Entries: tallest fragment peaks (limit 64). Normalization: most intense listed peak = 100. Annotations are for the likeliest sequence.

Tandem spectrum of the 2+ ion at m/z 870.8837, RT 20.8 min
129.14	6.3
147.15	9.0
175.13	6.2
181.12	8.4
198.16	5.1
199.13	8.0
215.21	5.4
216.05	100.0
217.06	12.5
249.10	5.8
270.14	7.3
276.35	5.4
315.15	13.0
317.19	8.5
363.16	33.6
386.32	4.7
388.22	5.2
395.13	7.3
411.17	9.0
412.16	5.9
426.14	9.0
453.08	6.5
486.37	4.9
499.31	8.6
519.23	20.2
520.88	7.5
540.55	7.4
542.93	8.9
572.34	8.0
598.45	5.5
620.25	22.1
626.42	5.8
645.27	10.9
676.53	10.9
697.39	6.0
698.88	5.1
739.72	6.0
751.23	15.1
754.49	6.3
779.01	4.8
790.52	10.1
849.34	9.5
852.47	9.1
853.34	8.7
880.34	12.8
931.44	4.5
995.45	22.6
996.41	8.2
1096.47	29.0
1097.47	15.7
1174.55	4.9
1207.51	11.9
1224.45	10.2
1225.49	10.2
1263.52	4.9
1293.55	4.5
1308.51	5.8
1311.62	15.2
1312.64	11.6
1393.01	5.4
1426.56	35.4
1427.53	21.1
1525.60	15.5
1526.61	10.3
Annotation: 147.15 = y1, 363.16 = y3, 519.23 = y5, 620.25 = y6, 751.23 = y7, 880.34 = y8, 995.45 = y9, 1096.47 = y10, 1224.45 = y11, 1311.62 = y12, 1426.56 = y13, 1525.60 = y14, 216.05 = b2, 315.15 = b3, 645.27 = b6, 129.14 = y1-H2O, 1207.51 = y11-NH3, 1293.55 = y12-H2O, 198.16 = b2-H2O, 199.13 = b2-NH3, 499.31 = b5-H2O, 996.41 = y9 isotope, 1097.47 = y10 isotope, 1312.64 = y12 isotope, 1427.53 = y13 isotope, 1526.61 = y14 isotope
Putative peptide: SQVDSQTDEMTGVSEK (99%)
Mods: none
Error: +0.5 ppm
Share of listed intensity explained: 64%
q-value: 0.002
Protein match: General vesicular transport factor p115 (uso1.L, A0A1L8HV92)
Precursor neutral mass: 1739.753 Da
Specificity: one end was not made by the enzyme
Order taken from the database: S1-Q2, G12-V13, S14-E15

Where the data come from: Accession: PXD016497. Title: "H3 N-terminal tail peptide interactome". Sample: Xenopus laevis. The sample: material: egg extract; extract: biotinylated H3.3 N-terminal tail peptide pull-down, streptavidin beads. The protease used was trypsin. Mass spectrometer: Orbitrap Fusion. Fragmentation method: HCD. Fragment masses are of low resolution, good to about 0.5 m/z.